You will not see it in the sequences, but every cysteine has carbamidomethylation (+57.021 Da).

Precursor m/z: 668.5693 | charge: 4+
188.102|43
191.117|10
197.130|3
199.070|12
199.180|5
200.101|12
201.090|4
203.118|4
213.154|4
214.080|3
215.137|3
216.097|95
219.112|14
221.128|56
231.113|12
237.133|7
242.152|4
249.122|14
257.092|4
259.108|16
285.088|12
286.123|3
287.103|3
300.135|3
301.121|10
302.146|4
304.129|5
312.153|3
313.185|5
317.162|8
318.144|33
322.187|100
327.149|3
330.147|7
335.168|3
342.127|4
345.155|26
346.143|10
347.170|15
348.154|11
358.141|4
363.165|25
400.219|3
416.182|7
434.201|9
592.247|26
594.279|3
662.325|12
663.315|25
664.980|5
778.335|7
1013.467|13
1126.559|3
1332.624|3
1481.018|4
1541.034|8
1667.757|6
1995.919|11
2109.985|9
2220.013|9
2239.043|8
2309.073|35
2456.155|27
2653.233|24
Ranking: {"NTFAQLSELHCDKLHVDPEN[+0.9840]FR": 0.85}
Modifications: deamidation on N20 | Share of listed intensity explained: 67% | Backbone bonds with an ion: 10 of 21 | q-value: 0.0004
Assignments:
a2 188.102
b2-NH3 199.070
int. AQ 200.101
b2 216.097
y3++ 219.112
int. TF-CO 221.128
int. TF-H2O 231.113
int. HV 237.133
int. TF 249.122
int. VDP 312.153
int. AQL 313.185
y2 322.187
a3 335.168
int. DPE 342.127
b3-H2O 345.155
b3-NH3 346.143
int. FAQ 347.170
b3 363.165
int. AQLS 400.219
b4 434.201
y14+++ 594.279
y5 663.315
y6 778.335
y13 1667.757
y17 2109.985
y18-H2O 2220.013
y19 2309.073
y20 2456.155

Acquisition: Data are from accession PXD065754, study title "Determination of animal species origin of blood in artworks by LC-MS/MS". Recorded for this sample: extract: tryptic peptide digest. Proteins were subjected to digestion with trypsin. Spectrometer: timsTOF HT.